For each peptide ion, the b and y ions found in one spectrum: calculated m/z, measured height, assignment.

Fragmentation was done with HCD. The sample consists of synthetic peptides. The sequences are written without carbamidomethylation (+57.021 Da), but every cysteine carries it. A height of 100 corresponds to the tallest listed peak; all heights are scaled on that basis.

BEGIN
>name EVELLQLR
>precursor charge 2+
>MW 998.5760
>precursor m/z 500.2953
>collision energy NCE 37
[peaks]
175.119	41 [y(1)]
229.118	19 [b(2)]
265.176	2 [y(4)^2]
288.203	31 [y(2)]
358.161	7 [b(3)]
416.262	64 [y(3)]
529.346	100 [y(4)]
642.430	63 [y(5)]
771.472	80 [y(6)]
870.541	3 [y(7)]
END

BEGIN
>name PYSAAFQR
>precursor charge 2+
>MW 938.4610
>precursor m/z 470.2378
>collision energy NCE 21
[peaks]
175.119	2 [y(1)]
261.123	39 [b(2)]
303.178	2 [y(2)]
348.155	12 [b(3)]
419.193	4 [b(4)]
421.711	2 [y(7)^2]
450.246	8 [y(3)]
490.230	3 [b(5)]
521.283	13 [y(4)]
592.320	15 [y(5)]
679.352	100 [y(6)]
842.416	29 [y(7)]
END

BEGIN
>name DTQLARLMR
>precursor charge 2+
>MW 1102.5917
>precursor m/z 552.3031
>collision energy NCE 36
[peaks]
175.119	37 [y(1)]
217.082	8 [b(2)]
306.159	2 [y(2)]
323.694	1 [y(5)^2]
345.140	8 [b(3)]
380.237	2 [y(6)^2]
419.243	9 [y(3)]
444.266	3 [y(7)^2]
494.790	100 [y(8)^2]
646.382	3 [y(5)]
685.363	6 [b(6)]
798.447	3 [b(7)]
929.487	10 [b(8)]
END

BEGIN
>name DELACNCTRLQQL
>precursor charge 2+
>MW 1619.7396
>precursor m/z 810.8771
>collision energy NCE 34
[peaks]
132.102	15 [y(1)]
245.077	100 [b(2)]
260.160	12 [y(2)]
358.161	34 [b(3)]
429.198	8 [b(4)]
657.404	10 [y(5)]
758.452	13 [y(6)]
918.483	15 [y(7)]
1032.526	21 [y(8)]
1120.451	12 [b(9)]
1192.556	23 [y(9)]
1263.593	19 [y(10)]
1361.594	7 [b(11)]
END

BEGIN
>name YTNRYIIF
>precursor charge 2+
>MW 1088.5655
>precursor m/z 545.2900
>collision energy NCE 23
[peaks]
166.086	45 [y(1)]
265.118	3 [b(2)]
279.170	36 [y(2)]
349.666	3 [b(5)^2]
406.208	23 [b(6)^2]
462.751	12 [b(7)^2]
535.262	5 [b(4)]
698.326	10 [b(5)]
811.410	100 [b(6)]
825.462	11 [y(6)]
924.494	64 [b(7)]
926.509	4 [y(7)]
END

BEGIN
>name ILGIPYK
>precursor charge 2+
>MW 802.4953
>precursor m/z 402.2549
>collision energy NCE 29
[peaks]
147.113	19 [y(1)]
227.175	13 [b(2)]
284.197	5 [b(3)]
310.176	9 [y(2)]
407.229	100 [y(3)]
520.313	2 [y(4)]
577.334	28 [y(5)]
657.397	2 [b(6)]
690.419	19 [y(6)]
END

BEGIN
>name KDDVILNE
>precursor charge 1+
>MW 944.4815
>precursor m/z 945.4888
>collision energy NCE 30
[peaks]
244.129	28 [b(2)]
262.103	14 [y(2)]
359.156	35 [b(3)]
458.225	53 [b(4)]
571.309	100 [b(5)]
684.393	69 [b(6)]
798.436	15 [b(7)]
END

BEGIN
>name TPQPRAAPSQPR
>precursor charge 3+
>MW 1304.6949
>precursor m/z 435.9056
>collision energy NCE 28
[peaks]
199.108	6 [b(2)]
272.172	3 [y(2)]
292.661	10 [y(5)^2]
361.701	5 [b(7)^2]
400.230	2 [y(3)]
441.749	1 [y(8)^2]
487.262	6 [y(4)]
490.275	100 [y(9)^2]
554.305	63 [y(10)^2]
584.315	13 [y(5)]
602.831	63 [y(11)^2]
722.394	3 [b(7)]
726.389	1 [y(7)]
END

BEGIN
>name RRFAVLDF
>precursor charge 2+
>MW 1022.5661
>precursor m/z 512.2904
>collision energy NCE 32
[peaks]
166.086	9 [y(1)]
266.161	2 [b(4)^2]
281.113	9 [y(2)]
313.210	1 [b(2)]
315.695	5 [b(5)^2]
372.237	10 [b(6)^2]
429.751	100 [b(7)^2]
630.383	2 [b(5)]
END

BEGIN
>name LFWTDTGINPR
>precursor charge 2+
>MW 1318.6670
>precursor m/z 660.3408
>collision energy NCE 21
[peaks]
261.160	45 [b(2)]
272.172	21 [y(2)]
386.215	25 [y(3)]
447.239	21 [b(3)]
499.299	6 [y(4)]
530.265	100 [y(9)^2]
548.287	11 [b(4)]
556.320	21 [y(5)]
603.799	15 [y(10)^2]
657.368	24 [y(6)]
663.314	10 [b(5)]
764.361	7 [b(6)]
772.395	37 [y(7)]
821.383	4 [b(7)]
873.442	60 [y(8)]
934.467	7 [b(8)]
1048.510	6 [b(9)]
1059.522	65 [y(9)]
1206.590	2 [y(10)]
END

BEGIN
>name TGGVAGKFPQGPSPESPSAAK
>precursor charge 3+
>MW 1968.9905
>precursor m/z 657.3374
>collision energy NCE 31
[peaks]
147.113	7 [y(1)]
159.076	38 [b(2)]
216.098	100 [b(3)]
218.150	7 [y(2)]
289.187	6 [y(3)]
315.166	27 [b(4)]
393.703	39 [y(8)^2]
437.219	3 [y(9)^2]
443.225	3 [b(6)]
473.272	33 [y(5)]
485.746	10 [y(10)^2]
500.764	3 [b(11)^2]
514.256	3 [y(11)^2]
560.304	35 [y(6)]
571.320	6 [b(7)]
626.812	36 [y(13)^2]
689.346	9 [y(7)]
700.346	22 [y(14)^2]
718.388	22 [b(8)]
764.394	7 [y(15)^2]
786.399	79 [y(8)]
792.904	26 [y(16)^2]
815.441	2 [b(9)]
828.423	58 [y(17)^2]
841.413	2 [b(18)^2]
873.431	22 [y(9)]
877.957	6 [y(18)^2]
906.468	9 [y(19)^2]
934.979	6 [y(20)^2]
943.500	9 [b(10)]
970.484	27 [y(10)]
1000.521	8 [b(11)]
1027.505	53 [y(11)]
1155.564	3 [y(12)]
1184.606	3 [b(13)]
1252.617	68 [y(13)]
1399.685	9 [y(14)]
END